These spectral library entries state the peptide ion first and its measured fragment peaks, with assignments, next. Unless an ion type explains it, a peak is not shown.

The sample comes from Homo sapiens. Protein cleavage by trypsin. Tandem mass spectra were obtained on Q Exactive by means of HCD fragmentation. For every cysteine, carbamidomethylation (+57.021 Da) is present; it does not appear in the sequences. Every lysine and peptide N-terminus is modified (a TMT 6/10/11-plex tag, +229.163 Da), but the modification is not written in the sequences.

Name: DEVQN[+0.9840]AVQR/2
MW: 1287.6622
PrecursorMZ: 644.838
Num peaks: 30
101.0713 14 immonium Q
112.0872 13 immonium R-NH3
143.1179 6 int(AV-CO)
157.1083 4 y1-H2O
158.0923 14 y1-NH3
171.1128 3 int(AV)
175.1189 76 y1
228.1347 6 int(VQ)
230.1702 49 whole tag
244.0921 4 int(QN[+0.9840])
286.1510 21 y2-NH3
303.1780 7 y2
345.1970 32 b1
385.2181 4 y3-NH3
402.2460 6 y3
446.2447 14 a2
456.2565 4 y4-NH3
473.2830 100 y4
474.2397 37 b2
545.3129 6 a3
571.2825 5 y5-NH3
573.3083 19 b3
588.3098 12 y5
673.3723 5 a4
701.3668 18 b4
815.4432 5 y7
816.3915 34 b5
887.4302 18 b6
944.4776 8 y8
986.5012 4 b7
How sure: firm